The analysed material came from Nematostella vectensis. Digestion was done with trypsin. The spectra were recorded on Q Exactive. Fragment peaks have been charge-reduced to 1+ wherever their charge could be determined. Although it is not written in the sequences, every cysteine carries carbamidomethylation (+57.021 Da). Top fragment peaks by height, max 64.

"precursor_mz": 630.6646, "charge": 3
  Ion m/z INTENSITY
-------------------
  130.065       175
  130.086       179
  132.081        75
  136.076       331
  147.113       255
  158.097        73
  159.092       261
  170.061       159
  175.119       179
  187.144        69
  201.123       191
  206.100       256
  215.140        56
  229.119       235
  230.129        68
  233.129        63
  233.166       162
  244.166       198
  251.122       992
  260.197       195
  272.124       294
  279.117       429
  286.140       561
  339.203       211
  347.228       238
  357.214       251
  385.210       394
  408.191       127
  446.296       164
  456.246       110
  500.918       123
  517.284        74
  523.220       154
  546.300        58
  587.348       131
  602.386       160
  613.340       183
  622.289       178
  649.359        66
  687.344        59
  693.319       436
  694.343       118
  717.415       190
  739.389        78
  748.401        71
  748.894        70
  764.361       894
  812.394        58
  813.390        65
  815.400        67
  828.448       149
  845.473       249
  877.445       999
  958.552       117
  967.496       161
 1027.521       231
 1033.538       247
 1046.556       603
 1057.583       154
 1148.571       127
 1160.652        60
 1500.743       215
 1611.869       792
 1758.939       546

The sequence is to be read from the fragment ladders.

The neutral mass calculated from the precursor m/z 630.6646 and charge 3+ is 1888.972 Da.

The y series goes from the C-terminus, and its starting value is water plus a proton (19.018):
y1 147.113: +128.095 = K
y2 260.197: +113.084 = L/I
y3 347.228: +87.031 = S
y4 446.296: +99.068 = V
y(n) 602.386: +156.090 = a gap, perhaps R, or G + V
y(n) 717.415: +115.029 = D
y(n) 845.473: +128.058 = Q
y(n) 958.552: +113.079 = L/I
y(n) 1160.652: +202.100 = possibly T + T
y(n) 1611.869: +451.217 = a gap, not read here
y(n) 1758.939: +147.070 = F
End of the y ladder to MH+: 131.04 = M

From these steps alone: MF[451.217][202.100]LQD[156.090]VSLK. I and L are not distinguished.

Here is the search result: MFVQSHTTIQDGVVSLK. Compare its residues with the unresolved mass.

Gap 451.217 -> VQSH (451.218)
Gap 202.100 -> TT (202.095)
Gap 156.090 -> GV (156.090)
Total: 1888.972 Da calculated, 1888.972 Da from the precursor.

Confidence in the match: almost certain
Fragment matches: y1 = 147.113, y2 = 260.197, y3 = 347.228, y4 = 446.296, y6 = 602.386, y7 = 717.415, y8 = 845.473, y9 = 958.552, y11 = 1160.652, y12 2+ = 649.359, y15 = 1611.869, y16 = 1758.939, b2 = 279.117, y1-NH3 = 130.086, y4-NH3 2+ = 215.140, y8-NH3 = 828.448, a2 = 251.122, DGV internal = 272.124